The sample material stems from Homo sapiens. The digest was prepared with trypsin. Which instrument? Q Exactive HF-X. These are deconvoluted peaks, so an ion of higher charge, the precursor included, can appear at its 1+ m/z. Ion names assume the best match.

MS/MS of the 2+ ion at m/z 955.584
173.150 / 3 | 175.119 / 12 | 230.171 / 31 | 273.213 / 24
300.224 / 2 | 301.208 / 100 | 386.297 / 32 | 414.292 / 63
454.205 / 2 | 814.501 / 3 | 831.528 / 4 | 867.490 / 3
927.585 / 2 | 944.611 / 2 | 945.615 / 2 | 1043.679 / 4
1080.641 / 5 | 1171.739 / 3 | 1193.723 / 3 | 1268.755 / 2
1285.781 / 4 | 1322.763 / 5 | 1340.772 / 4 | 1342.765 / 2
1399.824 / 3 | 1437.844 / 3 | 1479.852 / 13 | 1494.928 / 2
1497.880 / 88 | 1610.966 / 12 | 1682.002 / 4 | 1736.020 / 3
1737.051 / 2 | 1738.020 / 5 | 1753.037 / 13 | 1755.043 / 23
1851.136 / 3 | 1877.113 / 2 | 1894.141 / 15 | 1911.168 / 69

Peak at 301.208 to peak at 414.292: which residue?
Here the gap is 113.084, a match for leucine or isoleucine (L/I) with its residue mass of 113.084.

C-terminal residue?
R, arginine.

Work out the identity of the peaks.
175.119: y1; 831.528: y5; 944.611: y6; 1043.679: y7; 1171.739: y8; 1285.781: y9; 1399.824: y10; 301.208: b1; 414.292: b2; 867.490: b6; 814.501: y5-NH3; 927.585: y6-NH3; 1268.755: y9-NH3; 1479.852: y11-NH3; 273.213: a1; 386.297: a2; 454.205: internal PNNQ; 230.171: cleaved tag; 945.615: y6 isotope

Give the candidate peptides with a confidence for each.
- [TMT6plex]-AIPNNQVLGK[TMT6plex]IER - 99%